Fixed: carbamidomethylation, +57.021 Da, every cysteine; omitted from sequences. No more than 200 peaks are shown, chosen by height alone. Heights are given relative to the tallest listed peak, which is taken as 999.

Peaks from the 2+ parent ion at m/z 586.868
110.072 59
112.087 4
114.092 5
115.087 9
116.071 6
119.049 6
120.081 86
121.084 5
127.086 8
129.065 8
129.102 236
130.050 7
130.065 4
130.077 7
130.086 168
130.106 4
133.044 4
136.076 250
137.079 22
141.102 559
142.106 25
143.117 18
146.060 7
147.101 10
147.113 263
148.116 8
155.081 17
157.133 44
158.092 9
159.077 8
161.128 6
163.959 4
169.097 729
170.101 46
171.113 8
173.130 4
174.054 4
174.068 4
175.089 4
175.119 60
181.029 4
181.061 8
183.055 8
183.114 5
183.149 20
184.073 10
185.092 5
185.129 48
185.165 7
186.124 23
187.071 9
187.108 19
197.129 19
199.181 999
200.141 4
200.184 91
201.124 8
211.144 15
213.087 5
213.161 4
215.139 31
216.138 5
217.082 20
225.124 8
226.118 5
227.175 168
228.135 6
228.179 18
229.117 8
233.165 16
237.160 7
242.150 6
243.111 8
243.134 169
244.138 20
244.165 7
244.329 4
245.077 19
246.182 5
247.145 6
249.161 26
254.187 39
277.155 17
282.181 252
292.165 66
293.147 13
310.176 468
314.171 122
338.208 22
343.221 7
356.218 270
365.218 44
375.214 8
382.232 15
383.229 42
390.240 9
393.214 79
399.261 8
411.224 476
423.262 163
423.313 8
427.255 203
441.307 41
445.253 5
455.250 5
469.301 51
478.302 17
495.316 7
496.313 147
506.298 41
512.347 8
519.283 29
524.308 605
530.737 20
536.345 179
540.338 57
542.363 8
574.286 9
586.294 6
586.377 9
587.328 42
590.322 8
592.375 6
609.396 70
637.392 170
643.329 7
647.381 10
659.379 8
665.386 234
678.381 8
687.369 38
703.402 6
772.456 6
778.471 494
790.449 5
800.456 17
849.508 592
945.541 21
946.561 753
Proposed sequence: LIPAIELIYK (very strong, 99%)
Intensity explained: 86%; Bond coverage: 8 of 9; Measured neutral mass: 1171.721 Da; Peptide ends: one end was not made by the enzyme
Peak assignments: y1-H2O (129.102); y1-NH3 (130.086); immonium Y (136.076); immonium Y isotope (137.079); PA-CO internal (141.102); PA-CO internal isotope (142.106); y1 (147.113); y1 isotope (148.116); AI-CO internal (157.133); PA internal (169.097); PA internal isotope (170.101); IP-CO internal (183.149); AI internal (185.129); a2 (199.181); a2 isotope (200.184); IP internal (211.144); IE-CO internal (215.139); IE-H2O internal (225.124); b2 (227.175); b2 isotope (228.179); IE internal (243.134); IE internal isotope (244.138); IY-CO internal (249.161); IY internal (277.155); IPA internal (282.181); y2-H2O (292.165); y2-NH3 (293.147); y2 (310.176); AIE internal (314.171); IEL-H2O internal (338.208); IEL internal (356.218); LIY internal (390.240); PAIE internal (411.224); y3 (423.262); AIEL internal (427.255); IELI internal (469.301); ELIY internal (519.283); PAIEL internal (524.308); y4 (536.345); a6 (609.396); b6 (637.392); y5-H2O (647.381); y5 (665.386); y6 (778.471); y7 (849.508); y8 (946.561)

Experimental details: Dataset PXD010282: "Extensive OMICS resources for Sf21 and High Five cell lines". The study's record names Spodoptera frugiperda and Trichoplusia ni. Proteolytic enzyme: trypsin. The software merged each recognised isotope cluster into one peak at charge 1.